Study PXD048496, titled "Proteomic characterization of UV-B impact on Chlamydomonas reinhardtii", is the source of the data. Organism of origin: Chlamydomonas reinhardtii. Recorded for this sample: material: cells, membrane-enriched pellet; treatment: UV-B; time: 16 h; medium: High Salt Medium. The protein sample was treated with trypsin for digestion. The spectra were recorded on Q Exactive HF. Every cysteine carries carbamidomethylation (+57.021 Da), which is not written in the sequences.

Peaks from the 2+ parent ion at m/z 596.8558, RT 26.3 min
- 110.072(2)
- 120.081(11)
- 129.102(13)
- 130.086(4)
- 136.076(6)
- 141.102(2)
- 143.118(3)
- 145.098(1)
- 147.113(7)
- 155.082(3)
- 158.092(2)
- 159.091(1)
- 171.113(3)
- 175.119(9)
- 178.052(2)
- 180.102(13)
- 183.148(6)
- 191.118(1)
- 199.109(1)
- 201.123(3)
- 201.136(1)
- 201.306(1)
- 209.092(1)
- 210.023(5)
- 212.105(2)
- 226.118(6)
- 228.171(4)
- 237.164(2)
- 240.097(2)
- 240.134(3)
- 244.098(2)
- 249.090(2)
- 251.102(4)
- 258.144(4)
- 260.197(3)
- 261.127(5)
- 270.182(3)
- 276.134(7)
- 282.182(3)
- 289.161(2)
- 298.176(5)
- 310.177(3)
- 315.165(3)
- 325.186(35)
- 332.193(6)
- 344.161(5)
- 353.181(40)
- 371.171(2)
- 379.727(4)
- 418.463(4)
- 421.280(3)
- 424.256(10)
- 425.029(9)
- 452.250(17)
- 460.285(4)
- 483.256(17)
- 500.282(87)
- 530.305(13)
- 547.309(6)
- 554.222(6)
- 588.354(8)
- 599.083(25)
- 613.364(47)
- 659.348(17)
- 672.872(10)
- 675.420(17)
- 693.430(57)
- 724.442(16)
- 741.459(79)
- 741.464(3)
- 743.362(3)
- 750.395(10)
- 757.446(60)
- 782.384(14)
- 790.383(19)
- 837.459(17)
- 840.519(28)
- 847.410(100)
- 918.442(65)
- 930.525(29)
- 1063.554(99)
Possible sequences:
- [Gln->pyro-Glu]-QAGLVKLPAGQK [99%]
Modified residues: cyclisation to pyroglutamate on the N-terminus
Formula: C54H93N15O15
Error: -0.4 ppm
Matched intensity: 35%
Cleavages seen: 7 of 11
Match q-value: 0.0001
Source protein: Vacuolar proton pump subunit B (CHLRE_02g076350v5, A8IA45)
Stretches of unproven order: Q1-G3, P8-A9, G10-Q11
Ion assignments: 147.113 (y1 +K), 332.193 (y3 +GQ), 500.282 (y5 +PA), 613.364 (y6 +L), 741.464 (y7 +K), 240.097 (b3 +[Gln->pyro-Glu]-QAG), 353.181 (b4 +L), 452.250 (b5 +V), 693.430 (b7 +KL), 129.102 (y1-H2O), 130.086 (y1-NH3), 258.144 (y2-NH3), 315.165 (y3-NH3), 483.256 (y5-NH3), 724.442 (y7-NH3), 675.420 (b7-H2O), 155.082 (a2), 212.105 (a3), 325.186 (a4), 424.256 (a5), 226.118 (int PAG), 270.182 (int GLV), 282.182 (int LPA)